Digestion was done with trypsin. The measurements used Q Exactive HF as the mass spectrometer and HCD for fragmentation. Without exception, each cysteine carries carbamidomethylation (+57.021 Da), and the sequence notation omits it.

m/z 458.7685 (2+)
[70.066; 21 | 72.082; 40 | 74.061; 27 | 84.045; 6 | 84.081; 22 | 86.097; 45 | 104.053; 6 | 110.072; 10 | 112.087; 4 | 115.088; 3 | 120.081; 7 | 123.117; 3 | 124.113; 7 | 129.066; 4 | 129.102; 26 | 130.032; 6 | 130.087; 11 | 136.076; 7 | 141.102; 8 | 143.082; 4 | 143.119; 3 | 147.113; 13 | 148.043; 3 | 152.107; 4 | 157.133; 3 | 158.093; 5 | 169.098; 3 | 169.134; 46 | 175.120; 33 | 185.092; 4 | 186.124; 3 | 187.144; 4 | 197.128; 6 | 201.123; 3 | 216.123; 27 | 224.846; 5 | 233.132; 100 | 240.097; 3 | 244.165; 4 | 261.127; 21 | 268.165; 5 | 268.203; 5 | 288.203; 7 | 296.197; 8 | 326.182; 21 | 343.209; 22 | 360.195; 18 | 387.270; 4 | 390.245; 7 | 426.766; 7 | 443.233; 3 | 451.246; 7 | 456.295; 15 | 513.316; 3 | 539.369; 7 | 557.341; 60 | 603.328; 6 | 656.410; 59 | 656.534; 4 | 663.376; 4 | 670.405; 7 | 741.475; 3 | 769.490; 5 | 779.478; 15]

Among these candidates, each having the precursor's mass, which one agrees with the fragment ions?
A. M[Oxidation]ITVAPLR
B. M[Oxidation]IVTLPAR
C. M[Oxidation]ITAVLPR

M[Oxidation]IVTLPAR, option B.

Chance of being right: 99%
Fragment assignments:
m/z 70.07: imm(P)
m/z 72.08: imm(V)
m/z 74.06: imm(T)
m/z 86.10: imm(L/I)
m/z 104.05: imm(M)
m/z 112.09: imm(R-NH3)
m/z 141.10: internal PA-CO
m/z 158.09: y1-NH3
m/z 169.10: internal PA
m/z 175.12: y1
m/z 197.13: b2-CH4SO
m/z 201.12: internal VT
m/z 233.13: a2
m/z 261.13: b2
m/z 296.20: b3-CH4SO
m/z 326.18: y3-NH3
m/z 343.21: y3
m/z 360.20: b3
m/z 426.77: parent-CH4SO²⁺
m/z 443.23: b4-H2O
m/z 456.30: y4
m/z 557.34: y5
m/z 656.41: y6
m/z 769.49: y7